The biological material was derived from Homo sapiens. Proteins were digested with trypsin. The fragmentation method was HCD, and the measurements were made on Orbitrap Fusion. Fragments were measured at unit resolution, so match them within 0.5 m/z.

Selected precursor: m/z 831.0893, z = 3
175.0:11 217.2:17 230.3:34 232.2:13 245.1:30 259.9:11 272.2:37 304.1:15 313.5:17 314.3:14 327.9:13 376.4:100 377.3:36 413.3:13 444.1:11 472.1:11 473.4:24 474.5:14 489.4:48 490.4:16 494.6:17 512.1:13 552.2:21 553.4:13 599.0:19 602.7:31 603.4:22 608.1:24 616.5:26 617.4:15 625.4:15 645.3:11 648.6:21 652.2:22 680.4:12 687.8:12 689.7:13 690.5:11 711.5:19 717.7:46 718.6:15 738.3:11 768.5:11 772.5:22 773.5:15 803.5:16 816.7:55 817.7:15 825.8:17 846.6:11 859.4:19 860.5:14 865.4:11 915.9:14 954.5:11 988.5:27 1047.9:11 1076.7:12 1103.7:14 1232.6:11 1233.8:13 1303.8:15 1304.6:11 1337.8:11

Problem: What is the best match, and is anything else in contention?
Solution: (+229.16)-TM(+15.99)M(+15.99)FSEDEALC(+57.02)VVDLLK(+229.16) - high, 99%

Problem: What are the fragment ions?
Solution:
376.4  y1
816.7  y5
489.4  y2
717.7  y4
377.3  y1 isotope
602.7  y3
988.5  b6
608.1  b8-H2O²⁺
772.5  b4
859.4  b5
490.4  y2 isotope
1303.8  b9
817.7  y5 isotope
718.6  y4 isotope
625.4  b3
1232.6  b8

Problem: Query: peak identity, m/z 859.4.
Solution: m/z 859.4 is b5: the first 5 residues (TMMFS), charge 1+.